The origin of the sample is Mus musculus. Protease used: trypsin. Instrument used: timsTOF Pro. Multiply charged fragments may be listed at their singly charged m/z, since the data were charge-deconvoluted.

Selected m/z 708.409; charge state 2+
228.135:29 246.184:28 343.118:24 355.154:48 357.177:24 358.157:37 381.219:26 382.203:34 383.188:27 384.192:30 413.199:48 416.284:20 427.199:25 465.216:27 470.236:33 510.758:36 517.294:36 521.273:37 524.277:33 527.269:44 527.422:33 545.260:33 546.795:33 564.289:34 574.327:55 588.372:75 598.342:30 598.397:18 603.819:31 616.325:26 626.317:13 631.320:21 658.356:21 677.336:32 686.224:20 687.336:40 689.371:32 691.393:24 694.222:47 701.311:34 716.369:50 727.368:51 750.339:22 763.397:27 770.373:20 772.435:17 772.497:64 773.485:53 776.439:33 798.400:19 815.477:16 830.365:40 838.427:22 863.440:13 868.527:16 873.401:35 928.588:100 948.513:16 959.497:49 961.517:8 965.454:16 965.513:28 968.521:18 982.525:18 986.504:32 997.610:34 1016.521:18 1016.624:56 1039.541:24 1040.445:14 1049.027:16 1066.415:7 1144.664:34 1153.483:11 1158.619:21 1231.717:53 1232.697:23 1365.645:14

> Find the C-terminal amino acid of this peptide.
K, lysine.

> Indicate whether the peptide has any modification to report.
No modification to report.

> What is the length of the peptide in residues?
Number of residues: 15.

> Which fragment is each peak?
246.18: y2 +VK | 416.28: y4 +GL | 588.37: y6 +TA | 772.50: y8 +AL | 928.59: y10 +GV | 1144.66: y12 +ES | 545.26: b6 | 997.61: y11-H2O | 626.32: b7-H2O | 982.53: b11-H2O | 1039.54: b12-H2O

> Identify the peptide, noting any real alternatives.
AISESGVALTAGLVK
ID confidence: 99%
Alternatives: nothing close

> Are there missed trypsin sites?
Zero.

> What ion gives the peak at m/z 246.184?
The ion y2 accounts for m/z 246.184: the last 2 residues (VK), charge 1+.

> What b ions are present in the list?
b6.

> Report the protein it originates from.
Carboxylesterase 1E (Ces1e, Q64176), residues 244 to 258.